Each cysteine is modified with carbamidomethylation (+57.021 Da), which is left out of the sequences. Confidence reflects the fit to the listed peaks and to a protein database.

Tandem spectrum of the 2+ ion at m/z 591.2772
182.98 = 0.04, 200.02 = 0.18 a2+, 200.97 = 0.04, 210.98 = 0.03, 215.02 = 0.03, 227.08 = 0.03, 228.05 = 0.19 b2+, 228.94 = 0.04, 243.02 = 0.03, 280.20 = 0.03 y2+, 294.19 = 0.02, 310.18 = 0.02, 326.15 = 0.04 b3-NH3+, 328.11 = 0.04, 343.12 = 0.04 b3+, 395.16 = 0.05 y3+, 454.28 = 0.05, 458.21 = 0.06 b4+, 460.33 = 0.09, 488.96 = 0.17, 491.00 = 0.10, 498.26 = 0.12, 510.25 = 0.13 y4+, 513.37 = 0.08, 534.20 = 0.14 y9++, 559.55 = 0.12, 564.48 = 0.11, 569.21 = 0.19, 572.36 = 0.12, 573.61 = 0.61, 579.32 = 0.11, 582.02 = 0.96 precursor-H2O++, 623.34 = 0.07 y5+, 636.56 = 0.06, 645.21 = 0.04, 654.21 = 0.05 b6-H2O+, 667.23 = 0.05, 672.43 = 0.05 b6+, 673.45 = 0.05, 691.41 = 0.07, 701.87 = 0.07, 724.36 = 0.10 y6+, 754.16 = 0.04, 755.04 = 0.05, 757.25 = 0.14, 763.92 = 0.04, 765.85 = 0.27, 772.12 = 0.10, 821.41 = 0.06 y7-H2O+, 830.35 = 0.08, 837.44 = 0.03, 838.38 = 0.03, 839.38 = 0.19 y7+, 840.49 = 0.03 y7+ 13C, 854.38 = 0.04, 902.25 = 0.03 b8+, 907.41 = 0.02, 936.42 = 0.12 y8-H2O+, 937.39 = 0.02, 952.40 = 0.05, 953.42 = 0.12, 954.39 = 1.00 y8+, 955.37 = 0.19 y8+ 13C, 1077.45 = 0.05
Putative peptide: NLDDTIDDEK(+4.03) - near certain, 99%
Theoretical neutral mass: 1180.5397 Da; Bonds covered: 8 of 9; Measured neutral mass: 1180.540 Da

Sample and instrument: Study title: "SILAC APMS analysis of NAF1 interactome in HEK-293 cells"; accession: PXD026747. Derived from Homo sapiens. Sample conditions: strain: Flp-In T-REx 293; material: cells; time: 3 h induction. Digestion of the proteins employed trypsin. The instrument in this experiment was LTQ Orbitrap Elite. Fragment m/z values are accurate only to about 0.5.